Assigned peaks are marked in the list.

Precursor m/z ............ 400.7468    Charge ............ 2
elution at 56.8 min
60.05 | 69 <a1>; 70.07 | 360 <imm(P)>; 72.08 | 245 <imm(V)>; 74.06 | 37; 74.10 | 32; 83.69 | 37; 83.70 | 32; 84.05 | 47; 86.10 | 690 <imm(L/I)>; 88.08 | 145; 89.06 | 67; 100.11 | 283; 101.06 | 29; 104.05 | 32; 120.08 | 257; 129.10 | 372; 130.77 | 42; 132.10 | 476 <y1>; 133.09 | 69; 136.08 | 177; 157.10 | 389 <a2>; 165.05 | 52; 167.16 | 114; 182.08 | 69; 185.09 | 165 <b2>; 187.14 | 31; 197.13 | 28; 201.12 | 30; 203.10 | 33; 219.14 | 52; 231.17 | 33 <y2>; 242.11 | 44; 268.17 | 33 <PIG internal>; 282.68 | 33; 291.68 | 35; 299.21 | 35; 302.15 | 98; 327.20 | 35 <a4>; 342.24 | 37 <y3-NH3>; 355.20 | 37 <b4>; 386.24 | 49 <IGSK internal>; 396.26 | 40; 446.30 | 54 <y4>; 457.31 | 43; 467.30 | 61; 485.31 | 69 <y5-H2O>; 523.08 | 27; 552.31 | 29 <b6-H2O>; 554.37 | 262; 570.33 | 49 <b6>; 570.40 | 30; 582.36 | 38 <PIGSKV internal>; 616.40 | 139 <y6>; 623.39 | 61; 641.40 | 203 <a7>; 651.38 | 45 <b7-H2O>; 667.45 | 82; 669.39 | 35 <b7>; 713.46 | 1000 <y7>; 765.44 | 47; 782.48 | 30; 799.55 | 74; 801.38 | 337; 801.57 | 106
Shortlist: {"SPIGSKVL": "40%", "SPGLSKVL": "30%", "SPGLKSVL": "15%", "none of these": "15%"}

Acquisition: Species: Homo sapiens. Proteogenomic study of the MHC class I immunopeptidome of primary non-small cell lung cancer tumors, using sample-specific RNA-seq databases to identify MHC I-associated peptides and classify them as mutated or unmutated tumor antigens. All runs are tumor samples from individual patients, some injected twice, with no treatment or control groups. Sample conditions: material: lung tumor tissue; clinical group: non-small cell lung carcinoma; extract: MHC class I immunoprecipitation (W6/32), eluted peptides. Digestion enzyme: none used. The peptides were measured on orbitrap.